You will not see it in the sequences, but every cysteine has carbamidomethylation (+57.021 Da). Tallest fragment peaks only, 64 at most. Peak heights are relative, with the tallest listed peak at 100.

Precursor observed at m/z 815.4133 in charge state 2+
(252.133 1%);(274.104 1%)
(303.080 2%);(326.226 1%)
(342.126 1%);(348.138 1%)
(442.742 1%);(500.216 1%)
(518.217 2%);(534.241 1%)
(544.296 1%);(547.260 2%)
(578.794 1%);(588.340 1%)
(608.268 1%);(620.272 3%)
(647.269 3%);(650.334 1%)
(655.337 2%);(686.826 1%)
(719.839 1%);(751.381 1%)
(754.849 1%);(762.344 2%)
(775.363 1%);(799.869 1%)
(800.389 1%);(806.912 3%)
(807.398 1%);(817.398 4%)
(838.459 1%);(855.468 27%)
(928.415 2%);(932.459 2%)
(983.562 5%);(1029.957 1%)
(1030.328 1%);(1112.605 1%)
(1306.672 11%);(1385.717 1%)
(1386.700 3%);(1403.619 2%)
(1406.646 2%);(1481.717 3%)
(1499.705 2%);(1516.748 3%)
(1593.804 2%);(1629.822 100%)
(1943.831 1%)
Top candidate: LMSDAEKPVLNQER
Chance of being right: 0.90
Precursor mass error: -4.4 ppm
Share of listed intensity explained: 68%
Backbone bonds with an ion: 4 of 13
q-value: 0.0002
Protein's organism: Mus musculus
Neutral mass: 1628.812 Da
Residues whose order the peaks leave open: M2-A5, P8-R14
Fragment assignments: 855.468 -> y7; 983.562 -> y8 +K; 1112.605 -> y9 +E; 1516.748 -> y13; 647.269 -> b6; 775.363 -> b7 +K; 1499.705 -> y13-NH3; 500.216 -> b5-H2O; 719.839 -> b13-NH3^2; 1629.822 -> prec; 274.104 -> int. SDA

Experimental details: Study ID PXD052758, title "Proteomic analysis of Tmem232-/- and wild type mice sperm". Organism of origin: Mus musculus. Sample conditions: material: sperm from caudal epididymis; time: 8 weeks old; multiplexed genotypes: Tmem232 knockout and wild type. Proteolysis was carried out with trypsin. Measured on timsTOF Pro. Fragment m/z values are singly charged equivalents where a charge could be assigned, and as recorded otherwise.